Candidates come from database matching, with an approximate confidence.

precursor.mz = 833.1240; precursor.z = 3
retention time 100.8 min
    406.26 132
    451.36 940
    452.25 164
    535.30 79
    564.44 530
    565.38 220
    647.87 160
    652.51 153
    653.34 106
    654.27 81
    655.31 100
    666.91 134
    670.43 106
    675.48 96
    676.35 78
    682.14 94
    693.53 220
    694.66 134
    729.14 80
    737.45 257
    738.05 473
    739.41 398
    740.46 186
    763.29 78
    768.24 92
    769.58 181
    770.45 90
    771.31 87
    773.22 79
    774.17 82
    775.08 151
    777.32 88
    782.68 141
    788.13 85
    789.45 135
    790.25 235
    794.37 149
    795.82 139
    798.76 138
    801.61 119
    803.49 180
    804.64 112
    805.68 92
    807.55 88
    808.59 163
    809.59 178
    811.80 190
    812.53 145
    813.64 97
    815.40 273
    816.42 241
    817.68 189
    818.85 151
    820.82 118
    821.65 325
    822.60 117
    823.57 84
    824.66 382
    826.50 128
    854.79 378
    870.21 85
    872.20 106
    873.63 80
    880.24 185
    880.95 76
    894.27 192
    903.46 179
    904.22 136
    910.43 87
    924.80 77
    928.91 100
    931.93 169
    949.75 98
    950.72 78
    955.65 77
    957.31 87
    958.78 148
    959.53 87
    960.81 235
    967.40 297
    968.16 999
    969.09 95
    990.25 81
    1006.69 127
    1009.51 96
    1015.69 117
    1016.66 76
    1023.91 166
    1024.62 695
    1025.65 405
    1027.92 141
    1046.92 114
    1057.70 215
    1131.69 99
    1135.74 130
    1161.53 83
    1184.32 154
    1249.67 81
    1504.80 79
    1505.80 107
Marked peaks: 451.36 = y1, 564.44 = y2, 693.53 = y3, 821.65 = y4, 949.75 = y5, 1135.74 = y7, 737.45 = y10++, 788.13 = y11++, 880.24 = y13++, 406.26 = b1, 826.50 = b4, 1024.62 = b6, 1249.67 = b8, 682.14 = b9++, 775.08 = b11++, 675.48 = y3-H2O, 535.30 = b2-H2O, 739.41 = b10++ or b3, 452.25 = y1 iso1, 565.38 = y2 iso1, 822.60 = y4 iso1, 1025.65 = b6 iso1
Top hit: (+304.21)-TFWSPTPQLDAQQEIK(+304.21) - 0.99
Modified residues: a TMTpro tag on the N-terminus and a TMTpro tag on K16
Calculated monoisotopic mass: 2496.3510 Da
Error: -0.3 ppm
Intensity explained: 32%
Bond coverage: 12 of 15
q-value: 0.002
Source protein: WD repeat-containing protein 41 (Wdr41, B2RYI7)
Location: 261-276
Precursor neutral mass: 2496.350 Da

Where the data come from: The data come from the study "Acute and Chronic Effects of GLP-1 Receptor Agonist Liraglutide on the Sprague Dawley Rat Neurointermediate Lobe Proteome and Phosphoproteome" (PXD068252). The sample is from Rattus norvegicus. The sample: material: neurointermediate lobe of pituitary; strain: Sprague Dawley; fraction: 10. Proteins were cut into peptides with trypsin. Precursors were fragmented using CID; instrument: Orbitrap Fusion Lumos. Expect fragment mass errors of up to 0.5 m/z.